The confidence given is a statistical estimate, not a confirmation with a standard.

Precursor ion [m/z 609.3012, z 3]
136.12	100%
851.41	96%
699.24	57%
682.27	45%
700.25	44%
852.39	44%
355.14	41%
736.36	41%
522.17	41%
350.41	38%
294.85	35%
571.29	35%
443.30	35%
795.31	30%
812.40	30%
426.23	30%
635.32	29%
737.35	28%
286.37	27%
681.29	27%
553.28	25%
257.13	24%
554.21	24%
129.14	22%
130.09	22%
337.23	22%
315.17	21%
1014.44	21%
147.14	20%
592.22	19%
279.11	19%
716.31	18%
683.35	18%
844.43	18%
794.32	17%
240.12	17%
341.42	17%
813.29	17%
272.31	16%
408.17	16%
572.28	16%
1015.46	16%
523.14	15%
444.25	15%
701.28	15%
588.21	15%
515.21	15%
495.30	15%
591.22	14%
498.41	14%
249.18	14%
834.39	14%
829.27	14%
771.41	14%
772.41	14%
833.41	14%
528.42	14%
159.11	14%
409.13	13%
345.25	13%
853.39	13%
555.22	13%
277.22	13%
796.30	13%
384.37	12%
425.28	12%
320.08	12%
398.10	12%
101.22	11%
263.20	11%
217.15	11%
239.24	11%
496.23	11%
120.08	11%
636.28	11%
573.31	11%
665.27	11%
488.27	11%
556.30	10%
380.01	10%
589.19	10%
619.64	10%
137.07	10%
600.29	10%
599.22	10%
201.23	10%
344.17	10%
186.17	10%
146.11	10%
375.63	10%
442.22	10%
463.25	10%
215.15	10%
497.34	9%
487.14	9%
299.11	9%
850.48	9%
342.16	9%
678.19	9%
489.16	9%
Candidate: QQWQQLYDTLNAW[Trp->Kynurenin]K
Match confidence: 0.90
Modifications: oxidation to kynurenine on W13 | Molecular formula: C83H120N22O25 | Precursor error: +1.2 ppm | Bonds covered: 12 of 13 | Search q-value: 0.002 | Species: Mus musculus | Residues whose order the peaks leave open: none
Peak annotations: imm(Y) 136.12, y7 851.41, b5 699.24, b5-NH3 682.27, y7 isotope 852.39, y6 736.36, y4 522.17, b4 571.29, b3 443.30, b6-NH3 795.31, b6 812.40, y7 2+ or b3-NH3 426.23, y5 635.32, b5-H2O 681.29, b4-H2O 553.28, b2 257.13, y2 337.23, y8 1014.44, y1 147.14, b5-NH3 isotope 683.35, b2-NH3 240.12, b6 isotope 813.29, y3 408.17, b4 isotope 572.28, y8 isotope 1015.46, y4 isotope 523.14, imm(W) 159.11, b6-NH3 isotope 796.30, y5 isotope 636.28, b7 2+ 488.27

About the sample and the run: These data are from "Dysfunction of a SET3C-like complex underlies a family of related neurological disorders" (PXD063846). The sample under study is from Mus musculus. Digestion enzyme: trypsin. Spectra were acquired by HCD fragmentation. Expect fragment mass errors of up to 0.5 m/z.